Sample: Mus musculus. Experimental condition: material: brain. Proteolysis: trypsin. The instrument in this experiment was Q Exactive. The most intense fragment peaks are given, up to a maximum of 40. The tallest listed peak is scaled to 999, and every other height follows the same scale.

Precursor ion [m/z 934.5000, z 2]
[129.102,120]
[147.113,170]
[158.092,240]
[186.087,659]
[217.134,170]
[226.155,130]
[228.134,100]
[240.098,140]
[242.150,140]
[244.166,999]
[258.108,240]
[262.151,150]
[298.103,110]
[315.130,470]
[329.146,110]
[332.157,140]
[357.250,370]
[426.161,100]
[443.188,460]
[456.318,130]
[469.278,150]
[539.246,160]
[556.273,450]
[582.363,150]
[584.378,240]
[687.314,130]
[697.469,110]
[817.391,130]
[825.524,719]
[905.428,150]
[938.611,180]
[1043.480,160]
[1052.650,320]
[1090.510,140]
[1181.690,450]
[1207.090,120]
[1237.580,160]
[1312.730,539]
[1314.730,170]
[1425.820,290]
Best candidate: NAEQLMENIGAIQVLPK 99%
Formula: C81H138N22O26S
Calculated mass: 1866.9873 Da
Backbone bonds with an ion: 13 of 16
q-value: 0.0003
Protein match: Voltage-gated potassium channel subunit beta-2 (Kcnab2, P62482)
Measured neutral mass: 1866.985 Da
Peptide ends: one end was not made by the enzyme
Order not shown by the fragments: N1-A2, G10-I12
Ion assignments: y1-H2O (129.102); y1 (147.113); a2 (158.092); b2 (186.087); y2-H2O (226.155); int(NI) (228.134); int(EQ-H2O) (240.098); int(QL) (242.150); y2 (244.166); int(EQ) (258.108); b3-NH3 (298.103); b3 (315.130); int(AEQ) (329.146); y3 (357.250); b4-NH3 (426.161); b4 (443.188); y4 (456.318); b5-NH3 (539.246); b5 (556.273); y5 (584.378); b6 (687.314); y8 (825.524); y9 (938.611); b9 (1043.480); y10 (1052.650); y11 (1181.690); y12 (1312.730); y13 (1425.820)